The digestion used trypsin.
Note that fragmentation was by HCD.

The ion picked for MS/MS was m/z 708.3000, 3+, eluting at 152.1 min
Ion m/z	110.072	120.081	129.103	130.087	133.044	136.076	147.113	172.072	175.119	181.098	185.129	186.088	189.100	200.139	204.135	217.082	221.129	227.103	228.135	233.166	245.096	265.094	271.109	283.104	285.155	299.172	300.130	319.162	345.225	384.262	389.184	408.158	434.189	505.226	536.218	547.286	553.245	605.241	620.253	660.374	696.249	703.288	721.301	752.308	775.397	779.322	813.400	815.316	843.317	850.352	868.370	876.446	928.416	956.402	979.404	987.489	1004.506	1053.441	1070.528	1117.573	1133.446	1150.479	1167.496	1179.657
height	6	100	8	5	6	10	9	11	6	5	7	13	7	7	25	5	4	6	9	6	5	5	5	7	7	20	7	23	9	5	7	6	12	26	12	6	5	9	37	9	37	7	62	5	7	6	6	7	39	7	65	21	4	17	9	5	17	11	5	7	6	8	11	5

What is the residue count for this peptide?
18 amino acid residues.

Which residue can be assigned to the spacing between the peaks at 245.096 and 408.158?
The residue mass of tyrosine (Y) is 163.063, which matches the gap of 163.062.

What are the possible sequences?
{"M[Oxidation]PYQC[Carbamidomethyl]FINGQFTDADDGK": "very high"}

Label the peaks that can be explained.
- 120.081: imm F
- 129.103: y1-H2O
- 130.087: y1-NH3
- 133.044: imm C(cam)
- 136.076: imm Y
- 147.113: y1
- 172.072: internal NG
- 181.098: b2-CH4SO
- 186.088: internal GQ
- 200.139: internal IN-CO
- 204.135: y2
- 217.082: internal TD
- 228.135: internal IN
- 245.096: b2
- 285.155: internal ING
- 300.130: internal NGQ
- 319.162: y3
- 389.184: internal PYQ
- 408.158: b3
- 434.189: y4
- 505.226: y5
- 536.218: b4
- 620.253: y6
- 696.249: b5
- 703.288: y7-H2O
- 721.301: y7
- 779.322: b6-CH4SO
- 843.317: b6
- 850.352: y8-H2O
- 868.370: y8
- 956.402: b7
- 979.404: y9-NH3
- 1053.441: y10
- 1167.496: y11

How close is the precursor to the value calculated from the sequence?
Theory gives m/z 708.2997; the error is then +0.5 ppm.